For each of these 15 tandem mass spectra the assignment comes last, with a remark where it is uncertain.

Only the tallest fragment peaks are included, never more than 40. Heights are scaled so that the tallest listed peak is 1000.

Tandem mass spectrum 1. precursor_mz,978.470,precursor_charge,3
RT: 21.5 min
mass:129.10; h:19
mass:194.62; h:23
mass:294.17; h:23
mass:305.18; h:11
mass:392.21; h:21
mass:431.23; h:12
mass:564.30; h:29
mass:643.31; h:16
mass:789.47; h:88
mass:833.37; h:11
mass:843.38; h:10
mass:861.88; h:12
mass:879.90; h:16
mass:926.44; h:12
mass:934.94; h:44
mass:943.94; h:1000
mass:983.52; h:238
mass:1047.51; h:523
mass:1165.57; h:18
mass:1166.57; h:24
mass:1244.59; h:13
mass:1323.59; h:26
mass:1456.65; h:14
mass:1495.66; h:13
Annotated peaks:
129.10	y1-18
294.17	int(RH)
305.18	y3
392.21	y4
431.23	int(HRH)
564.30	y6
934.94	y17-18^2+
943.94	y17^2+
1047.51	b10
1166.57	b11-18
1244.59	y12
1456.65	y14
Candidates:
- [+43.0058]-SGIGTLDGFRHRHPDEAAFFDTASTGK, tentative, 60%

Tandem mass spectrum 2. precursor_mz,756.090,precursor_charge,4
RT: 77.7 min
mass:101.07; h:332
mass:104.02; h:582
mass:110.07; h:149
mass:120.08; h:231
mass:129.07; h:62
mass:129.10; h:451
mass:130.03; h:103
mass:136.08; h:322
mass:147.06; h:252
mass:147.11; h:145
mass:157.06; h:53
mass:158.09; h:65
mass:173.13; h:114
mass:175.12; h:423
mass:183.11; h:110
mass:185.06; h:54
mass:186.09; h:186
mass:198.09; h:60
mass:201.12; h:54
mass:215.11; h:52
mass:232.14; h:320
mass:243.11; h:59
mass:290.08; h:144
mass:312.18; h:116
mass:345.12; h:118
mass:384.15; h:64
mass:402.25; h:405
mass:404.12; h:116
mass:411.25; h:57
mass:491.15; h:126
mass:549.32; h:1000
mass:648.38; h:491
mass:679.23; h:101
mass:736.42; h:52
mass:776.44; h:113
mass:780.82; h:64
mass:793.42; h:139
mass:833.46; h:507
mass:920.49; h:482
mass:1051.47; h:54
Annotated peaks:
101.07	Q immonium
120.08	F immonium
129.07	int(GA)
136.08	Y immonium
158.09	y1-17
173.13	int(SL-28)
175.12	y1
183.11	int(SL-18)
186.09	int(QG)
201.12	int(SL)
215.11	y2-17
232.14	y2
243.11	int(NQ)
402.25	y4
549.32	y5
648.38	y6
776.44	y7
833.46	y8
920.49	y9
Candidates:
- KC[+57.0215]DNSSMSLQMGYTQGANQSGQVFGLGR, fairly confident, 90%
PTMs: carbamidomethylation on C2; Monoisotopic mass: 3020.3539 Da; Share of listed intensity explained: 64%; Organism: Homo sapiens

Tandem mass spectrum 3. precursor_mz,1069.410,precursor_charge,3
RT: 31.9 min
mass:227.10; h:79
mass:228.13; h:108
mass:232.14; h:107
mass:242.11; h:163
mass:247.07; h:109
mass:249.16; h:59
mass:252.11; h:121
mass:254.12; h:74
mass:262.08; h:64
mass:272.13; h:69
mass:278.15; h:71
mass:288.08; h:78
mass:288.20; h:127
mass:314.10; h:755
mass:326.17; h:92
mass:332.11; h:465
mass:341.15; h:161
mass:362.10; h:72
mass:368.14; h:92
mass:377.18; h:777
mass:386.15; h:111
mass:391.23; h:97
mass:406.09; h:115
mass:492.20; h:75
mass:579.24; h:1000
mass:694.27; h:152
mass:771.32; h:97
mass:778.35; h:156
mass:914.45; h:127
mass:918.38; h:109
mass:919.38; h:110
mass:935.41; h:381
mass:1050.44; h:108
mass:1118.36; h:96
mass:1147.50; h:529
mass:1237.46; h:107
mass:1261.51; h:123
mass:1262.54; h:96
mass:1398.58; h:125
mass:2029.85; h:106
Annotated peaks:
247.07	int(DM)
252.11	int(HN)
272.13	int(DGV)
341.15	int(PDQ)
377.18	y3
492.20	y4
579.24	y5
694.27	y6
918.38	y8-17
919.38	y8-17 iso1
935.41	y8
1050.44	y9
1147.50	y10
1398.58	y12
Candidates:
- TDMDGVGDQC[+57.0215]DN[+0.9840]C[+57.0215]PLEHNPDQLDSDSDR, tentative, 50%
- TDMDGVGDQ[+0.9840]C[+57.0215]DNC[+57.0215]PLEHNPDQLDSDSDR, doubtful, 20%
- TDMDGVGDQC[+57.0215]DNC[+57.0215]PLEHN[+0.9840]PDQLDSDSDR, doubtful, 10%
- TDMDGVGDQC[+57.0215]DNC[+57.0215]PLEHNPDQLDSDSDR with an M+1 precursor, doubtful, 5%
Organism: Homo sapiens

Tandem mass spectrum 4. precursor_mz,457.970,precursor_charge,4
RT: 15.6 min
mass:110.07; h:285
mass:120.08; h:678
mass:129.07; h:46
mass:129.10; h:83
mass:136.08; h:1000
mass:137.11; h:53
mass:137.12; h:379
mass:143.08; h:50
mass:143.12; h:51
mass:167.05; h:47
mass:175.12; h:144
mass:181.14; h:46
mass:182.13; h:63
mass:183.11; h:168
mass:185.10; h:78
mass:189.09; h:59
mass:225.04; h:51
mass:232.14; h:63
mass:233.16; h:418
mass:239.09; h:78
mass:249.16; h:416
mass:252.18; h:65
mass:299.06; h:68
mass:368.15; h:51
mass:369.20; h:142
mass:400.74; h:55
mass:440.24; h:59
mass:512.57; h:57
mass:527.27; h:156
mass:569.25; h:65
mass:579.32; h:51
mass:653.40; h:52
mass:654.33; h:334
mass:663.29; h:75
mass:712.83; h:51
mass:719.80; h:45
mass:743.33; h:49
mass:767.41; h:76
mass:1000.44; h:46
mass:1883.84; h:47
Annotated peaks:
110.07	H immonium
136.08	Y immonium
175.12	y1
185.10	y3^2+
189.09	int(ST)
232.14	y2
249.16	a2
369.20	y3
440.24	y4
527.27	y5
569.25	y10^2+
663.29	y12^2+
712.83	y13^2+
1000.44	y9
Candidates:
- LYQVSTHEQSESAHGR, tentative, 50%
- IYQVSTHEQSESAHGR, tentative, 50%

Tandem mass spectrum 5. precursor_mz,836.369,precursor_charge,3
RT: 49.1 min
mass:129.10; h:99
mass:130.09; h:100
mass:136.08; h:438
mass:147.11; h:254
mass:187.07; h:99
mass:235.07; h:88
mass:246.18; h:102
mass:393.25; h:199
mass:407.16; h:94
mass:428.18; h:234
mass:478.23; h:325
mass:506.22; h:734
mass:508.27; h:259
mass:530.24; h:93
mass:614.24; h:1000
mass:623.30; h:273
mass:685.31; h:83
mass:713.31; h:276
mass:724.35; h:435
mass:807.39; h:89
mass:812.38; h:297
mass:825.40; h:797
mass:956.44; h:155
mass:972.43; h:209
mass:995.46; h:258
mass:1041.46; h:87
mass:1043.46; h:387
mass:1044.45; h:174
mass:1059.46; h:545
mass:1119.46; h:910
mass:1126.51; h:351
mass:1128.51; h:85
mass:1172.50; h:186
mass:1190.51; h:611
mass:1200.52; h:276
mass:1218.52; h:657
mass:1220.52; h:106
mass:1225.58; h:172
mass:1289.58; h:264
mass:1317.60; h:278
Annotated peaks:
129.10	a2
130.09	y1-17
136.08	Y immonium
147.11	y1
187.07	int(GE)
235.07	int(SM[+15.9949])
246.18	y2
393.25	y3
407.16	int(GYGE)
428.18	int(PSDQ)
478.23	a5
506.22	b5
508.27	y4
530.24	y9^2+
614.24	int(PSDQAD)
623.30	y5
724.35	y6
807.39	y7-18
825.40	y7
972.43	y8
1041.46	y9-18
1059.46	y9
1119.46	b11
1126.51	y10-64
1172.50	y10-18
1190.51	y10
1200.52	b12-18
1218.52	b12
1225.58	y11-64
1289.58	y11
1317.60	b13
Candidates:
- VGYGEPSDQADVVMSM[+15.9949]TTDDFVK, fairly confident, 85%
- VGYGEPSDQADVVM[+15.9949]SMTTDDFVK, doubtful, 10%
PTMs: oxidation on M16; Monoisotopic mass: 2506.0880 Da; Share of listed intensity explained: 85%; Organism: Homo sapiens

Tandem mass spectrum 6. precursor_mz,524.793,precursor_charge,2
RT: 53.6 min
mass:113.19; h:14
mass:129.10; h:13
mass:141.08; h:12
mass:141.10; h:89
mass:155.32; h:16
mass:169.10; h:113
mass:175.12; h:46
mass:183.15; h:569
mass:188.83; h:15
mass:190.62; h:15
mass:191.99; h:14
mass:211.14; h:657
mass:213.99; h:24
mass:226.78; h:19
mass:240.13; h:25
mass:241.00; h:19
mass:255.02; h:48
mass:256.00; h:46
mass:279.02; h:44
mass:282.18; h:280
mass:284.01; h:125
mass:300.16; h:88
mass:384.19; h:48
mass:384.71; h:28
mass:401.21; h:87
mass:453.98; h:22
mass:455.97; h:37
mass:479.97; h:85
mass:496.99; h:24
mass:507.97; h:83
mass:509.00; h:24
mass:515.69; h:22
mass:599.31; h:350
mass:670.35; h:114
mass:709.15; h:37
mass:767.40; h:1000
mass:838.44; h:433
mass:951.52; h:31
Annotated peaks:
141.10	int(AP-28)
169.10	int(AP)
175.12	y1
183.15	a2
211.14	b2
240.13	int(APA)
282.18	b3
300.16	y5^2+
384.19	y3-17
401.21	y3
599.31	y5
670.35	y6
767.40	y7
838.44	y8
951.52	y9
Candidates:
- PLAPAPTPER, confident, 99%
PTMs: none; Monoisotopic mass: 1047.5713 Da; Share of listed intensity explained: 83%; Organism: Homo sapiens

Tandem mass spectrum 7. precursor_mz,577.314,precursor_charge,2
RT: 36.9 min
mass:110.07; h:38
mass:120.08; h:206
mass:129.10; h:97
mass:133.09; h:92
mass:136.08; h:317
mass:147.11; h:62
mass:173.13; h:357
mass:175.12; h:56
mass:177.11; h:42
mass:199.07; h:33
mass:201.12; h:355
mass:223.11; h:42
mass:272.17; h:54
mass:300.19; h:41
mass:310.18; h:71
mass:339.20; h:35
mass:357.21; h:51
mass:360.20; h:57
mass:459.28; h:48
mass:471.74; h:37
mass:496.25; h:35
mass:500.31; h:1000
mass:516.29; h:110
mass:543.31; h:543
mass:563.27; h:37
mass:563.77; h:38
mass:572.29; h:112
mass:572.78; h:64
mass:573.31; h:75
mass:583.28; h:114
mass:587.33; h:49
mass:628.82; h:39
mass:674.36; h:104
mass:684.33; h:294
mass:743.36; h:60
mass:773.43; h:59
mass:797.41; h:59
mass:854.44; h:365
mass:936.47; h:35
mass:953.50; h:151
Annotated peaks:
136.08	Y immonium
173.13	a2
175.12	y1
201.12	b2
300.19	b3
339.20	b4-18
357.21	b4
496.25	y4
583.28	y5
684.33	y6
797.41	y7
854.44	y8
936.47	y9-17
953.50	y9
Candidates:
- SLVGITSAYSR, confident, 99%
PTMs: none; Monoisotopic mass: 1152.6139 Da; Share of listed intensity explained: 42%; Organism: Homo sapiens

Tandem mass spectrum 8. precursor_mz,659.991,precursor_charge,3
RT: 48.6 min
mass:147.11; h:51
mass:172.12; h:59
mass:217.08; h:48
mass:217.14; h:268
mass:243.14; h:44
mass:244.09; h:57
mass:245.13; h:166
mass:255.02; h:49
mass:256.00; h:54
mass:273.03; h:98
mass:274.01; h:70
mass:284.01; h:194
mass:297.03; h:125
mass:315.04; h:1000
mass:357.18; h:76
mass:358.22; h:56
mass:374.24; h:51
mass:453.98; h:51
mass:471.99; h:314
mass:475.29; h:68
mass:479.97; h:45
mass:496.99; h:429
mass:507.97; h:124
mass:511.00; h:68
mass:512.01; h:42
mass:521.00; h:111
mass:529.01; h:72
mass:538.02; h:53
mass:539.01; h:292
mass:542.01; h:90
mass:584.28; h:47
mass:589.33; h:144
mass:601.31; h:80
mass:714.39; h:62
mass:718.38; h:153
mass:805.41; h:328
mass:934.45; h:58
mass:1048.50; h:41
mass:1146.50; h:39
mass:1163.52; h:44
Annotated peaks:
147.11	y1
217.14	a2
245.13	b2
357.18	int(LEN)
358.22	b3
374.24	y3
475.29	y4
584.28	b5-17
589.33	y5
601.31	b5
714.39	b6
718.38	y6
805.41	y7
934.45	y8
1048.50	y9
1146.50	y10-17
1163.52	y10
Candidates:
- MLLENLTDNESENTNLK, confident, 99%
PTMs: none; Monoisotopic mass: 1976.9361 Da; Share of listed intensity explained: 33%; Organism: Homo sapiens

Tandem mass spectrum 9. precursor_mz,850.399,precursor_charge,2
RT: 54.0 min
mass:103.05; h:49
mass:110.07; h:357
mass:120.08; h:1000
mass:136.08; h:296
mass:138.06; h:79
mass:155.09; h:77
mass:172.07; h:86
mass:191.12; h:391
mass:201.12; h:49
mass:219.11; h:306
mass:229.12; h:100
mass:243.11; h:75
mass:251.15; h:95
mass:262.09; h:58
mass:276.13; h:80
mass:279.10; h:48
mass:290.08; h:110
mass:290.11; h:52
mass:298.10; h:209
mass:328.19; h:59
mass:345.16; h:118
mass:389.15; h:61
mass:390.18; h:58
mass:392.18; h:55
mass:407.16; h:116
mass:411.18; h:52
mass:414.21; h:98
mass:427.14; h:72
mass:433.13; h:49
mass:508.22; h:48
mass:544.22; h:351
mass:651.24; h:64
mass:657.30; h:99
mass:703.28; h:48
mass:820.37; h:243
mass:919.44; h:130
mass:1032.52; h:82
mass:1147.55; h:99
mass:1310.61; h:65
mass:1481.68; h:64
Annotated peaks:
110.07	H immonium
120.08	F immonium
136.08	Y immonium
172.07	int(GN)
191.12	a2
219.11	b2
229.12	y2-18
243.11	int(AGN)
251.15	int(LH)
262.09	int(C[+57.0215]E-28)
276.13	b3
279.10	int(YD)
290.08	int(C[+57.0215]E)
298.10	int(HC[+57.0215])
328.19	int(DLV)
389.15	y3-18
390.18	b4
392.18	int(YDL)
407.16	y3
411.18	int(LHC[+57.0215])
414.21	int(YLH)
427.14	int(HC[+57.0215]E)
544.22	y4
651.24	b6-17
657.30	y5
820.37	y6
919.44	y7
1032.52	y8
1147.55	y9
1310.61	y10
1481.68	y12
Candidates:
- FAGNYDLVYLHC[+57.0215]EV, confident, 99%
PTMs: carbamidomethylation on C12; Monoisotopic mass: 1698.7712 Da; Share of listed intensity explained: 90%; Organism: Homo sapiens

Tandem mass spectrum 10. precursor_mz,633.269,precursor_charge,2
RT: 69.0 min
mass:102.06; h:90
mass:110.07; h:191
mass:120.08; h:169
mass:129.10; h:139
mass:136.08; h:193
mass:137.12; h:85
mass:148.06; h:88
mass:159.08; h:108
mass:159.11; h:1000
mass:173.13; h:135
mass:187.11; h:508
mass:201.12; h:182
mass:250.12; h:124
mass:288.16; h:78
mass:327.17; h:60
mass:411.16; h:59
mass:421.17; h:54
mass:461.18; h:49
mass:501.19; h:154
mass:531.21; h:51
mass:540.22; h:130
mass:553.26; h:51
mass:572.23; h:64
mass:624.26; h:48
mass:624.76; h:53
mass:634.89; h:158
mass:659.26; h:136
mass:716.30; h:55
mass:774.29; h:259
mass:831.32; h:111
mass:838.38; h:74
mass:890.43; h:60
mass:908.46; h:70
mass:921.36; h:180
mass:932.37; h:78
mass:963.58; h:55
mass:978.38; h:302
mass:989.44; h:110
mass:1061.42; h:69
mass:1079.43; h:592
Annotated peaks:
102.06	E immonium
110.07	H immonium
120.08	F immonium
148.06	y1
159.08	int(TG)
159.11	a2
173.13	int(VT-28)
187.11	b2
201.12	int(VT)
288.16	b3
327.17	b4-18
421.17	int(TGFD)
461.18	y8^2+
501.19	y4
531.21	y10-18^2+
540.22	y10^2+
572.23	y5
624.26	parent-18^2+
624.76	parent-17^2+
659.26	y6
774.29	y7
921.36	y8
978.38	y9
1061.42	y10-18
1079.43	y10
Candidates:
- SVTGFDSAHDTE, confident, 99%
PTMs: none; Monoisotopic mass: 1264.5208 Da; Share of listed intensity explained: 77%; Organism: Homo sapiens

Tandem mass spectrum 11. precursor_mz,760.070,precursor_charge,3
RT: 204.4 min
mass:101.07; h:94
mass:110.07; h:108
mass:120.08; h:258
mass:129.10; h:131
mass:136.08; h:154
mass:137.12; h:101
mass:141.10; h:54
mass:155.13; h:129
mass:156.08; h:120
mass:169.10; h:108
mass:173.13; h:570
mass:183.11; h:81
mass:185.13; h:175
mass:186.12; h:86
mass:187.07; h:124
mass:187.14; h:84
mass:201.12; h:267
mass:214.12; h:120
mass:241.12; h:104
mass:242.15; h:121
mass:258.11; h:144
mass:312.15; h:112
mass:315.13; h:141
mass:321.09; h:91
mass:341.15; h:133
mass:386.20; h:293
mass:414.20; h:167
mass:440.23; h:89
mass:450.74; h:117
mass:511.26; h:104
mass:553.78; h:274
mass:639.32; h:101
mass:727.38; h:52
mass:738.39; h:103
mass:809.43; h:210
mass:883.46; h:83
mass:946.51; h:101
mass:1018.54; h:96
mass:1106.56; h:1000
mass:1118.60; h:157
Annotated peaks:
101.07	a1
110.07	H immonium
156.08	y1
341.15	y3
440.23	y4
511.26	y5
639.32	y6
738.39	y7
809.43	y8
883.46	b9-17
Candidates:
- QTASVTLQAIAAQNAAVQAVNAH with an M+1 precursor, fairly confident, 90%
PTMs: none; Monoisotopic mass: 2276.1873 Da; Share of listed intensity explained: 17%; Organism: Homo sapiens

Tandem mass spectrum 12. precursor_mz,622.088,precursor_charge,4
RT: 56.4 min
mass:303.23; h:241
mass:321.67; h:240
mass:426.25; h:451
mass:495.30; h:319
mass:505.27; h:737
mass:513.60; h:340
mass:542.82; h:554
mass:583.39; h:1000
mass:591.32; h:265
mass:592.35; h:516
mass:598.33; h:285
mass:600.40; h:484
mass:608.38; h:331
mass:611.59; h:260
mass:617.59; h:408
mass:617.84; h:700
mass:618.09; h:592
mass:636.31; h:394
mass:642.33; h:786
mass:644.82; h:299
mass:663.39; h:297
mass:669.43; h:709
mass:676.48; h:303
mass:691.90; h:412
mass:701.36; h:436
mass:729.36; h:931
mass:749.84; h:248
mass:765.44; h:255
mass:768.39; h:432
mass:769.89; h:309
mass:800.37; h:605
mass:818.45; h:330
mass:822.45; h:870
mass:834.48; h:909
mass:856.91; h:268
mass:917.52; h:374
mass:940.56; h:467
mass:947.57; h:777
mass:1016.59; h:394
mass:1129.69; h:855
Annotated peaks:
321.67	y5^2+
495.30	b4
505.27	y4
513.60	y13^3+
542.82	b9^2+
617.59	parent-18^4+
617.84	parent-17^4+
618.09	parent-17^4+ iso1
636.31	y11-17^2+
642.33	y5
644.82	y11^2+
663.39	b11^2+
691.90	b12^2+
701.36	y12^2+
729.36	y6
765.44	b13^2+
769.89	y13^2+
822.45	b14^2+
834.48	b7
947.57	b8
Candidates:
- [+43.0058]-VRPVPLELHIQGFNISHTQTR, confident, 99%
PTMs: carbamylation on the N-terminus; Monoisotopic mass: 2484.3350 Da; Share of listed intensity explained: 55%; Organism: Homo sapiens

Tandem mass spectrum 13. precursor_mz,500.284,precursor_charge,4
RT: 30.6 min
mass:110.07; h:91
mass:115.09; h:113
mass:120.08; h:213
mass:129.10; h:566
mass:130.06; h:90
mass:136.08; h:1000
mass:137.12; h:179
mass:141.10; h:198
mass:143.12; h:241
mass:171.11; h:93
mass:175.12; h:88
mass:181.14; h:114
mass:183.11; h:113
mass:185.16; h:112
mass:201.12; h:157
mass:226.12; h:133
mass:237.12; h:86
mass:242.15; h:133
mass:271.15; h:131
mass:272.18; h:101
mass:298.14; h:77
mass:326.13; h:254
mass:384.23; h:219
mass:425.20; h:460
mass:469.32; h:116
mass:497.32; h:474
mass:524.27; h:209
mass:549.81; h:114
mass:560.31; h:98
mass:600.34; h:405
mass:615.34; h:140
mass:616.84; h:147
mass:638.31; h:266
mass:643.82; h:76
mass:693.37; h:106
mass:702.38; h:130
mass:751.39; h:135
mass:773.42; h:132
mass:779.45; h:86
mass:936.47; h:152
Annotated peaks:
129.10	y1-18
136.08	Y immonium
242.15	int(GLA)
271.15	b2
384.23	b3
469.32	a4
497.32	b4
615.34	y5
702.38	y6
773.42	y7
779.45	b7
936.47	y8
Candidates:
- NRLLPQGLAVYASPENKK, fairly confident, 90%
PTMs: none; Monoisotopic mass: 1997.1058 Da; Share of listed intensity explained: 42%; Organism: Homo sapiens

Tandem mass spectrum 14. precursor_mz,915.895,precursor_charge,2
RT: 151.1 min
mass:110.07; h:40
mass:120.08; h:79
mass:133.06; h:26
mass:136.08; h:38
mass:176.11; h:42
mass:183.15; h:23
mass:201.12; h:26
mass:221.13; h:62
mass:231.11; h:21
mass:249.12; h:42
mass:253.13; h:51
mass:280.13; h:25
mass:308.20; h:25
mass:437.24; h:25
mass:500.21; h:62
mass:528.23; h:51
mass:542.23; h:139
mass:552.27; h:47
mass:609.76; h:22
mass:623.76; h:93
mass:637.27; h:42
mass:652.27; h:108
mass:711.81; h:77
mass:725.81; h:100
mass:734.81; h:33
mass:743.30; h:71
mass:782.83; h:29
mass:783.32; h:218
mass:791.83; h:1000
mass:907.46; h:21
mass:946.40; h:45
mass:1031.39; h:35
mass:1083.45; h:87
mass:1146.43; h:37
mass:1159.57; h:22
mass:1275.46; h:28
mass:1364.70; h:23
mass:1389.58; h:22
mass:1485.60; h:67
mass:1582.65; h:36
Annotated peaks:
110.07	H immonium
120.08	F immonium
133.06	y1
136.08	Y immonium
221.13	a2
231.11	b2-18
249.12	b2
280.13	y2
308.20	int(PPL)
437.24	int(PPLE)
500.21	y4
552.27	int(PPLED)
637.27	y5
734.81	y12-17^2+
743.30	y12^2+
782.83	y13-18^2+
783.32	y13-17^2+
791.83	y13^2+
1031.39	y8
1146.43	y9
1275.46	y10
1485.60	y12
1582.65	y13
Candidates:
- FTPPLEDSC[+57.0215]FHYGFN, confident, 99%
PTMs: carbamidomethylation on C9; Monoisotopic mass: 1829.7719 Da; Share of listed intensity explained: 69%; Organism: Homo sapiens

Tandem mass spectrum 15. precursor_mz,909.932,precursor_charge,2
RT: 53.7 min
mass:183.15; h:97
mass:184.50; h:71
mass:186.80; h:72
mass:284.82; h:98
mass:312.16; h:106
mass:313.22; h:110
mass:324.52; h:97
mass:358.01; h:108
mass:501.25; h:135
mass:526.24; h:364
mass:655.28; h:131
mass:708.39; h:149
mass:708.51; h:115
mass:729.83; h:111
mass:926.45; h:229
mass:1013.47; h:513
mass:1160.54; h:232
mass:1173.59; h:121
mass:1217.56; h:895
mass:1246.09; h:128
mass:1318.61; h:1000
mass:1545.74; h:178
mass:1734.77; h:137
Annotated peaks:
501.25	b6
526.24	y4
926.45	y8
1013.47	y9
1160.54	y10
1217.56	y11
1318.61	y12
1545.74	y15
Candidates:
- AAMGGLTGFSSLAEGYMR, fairly confident, 90%
PTMs: none; Monoisotopic mass: 1817.8440 Da; Share of listed intensity explained: 68%; Organism: Homo sapiens

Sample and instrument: Taxonomy: Homo sapiens. Precursors were fragmented using HCD.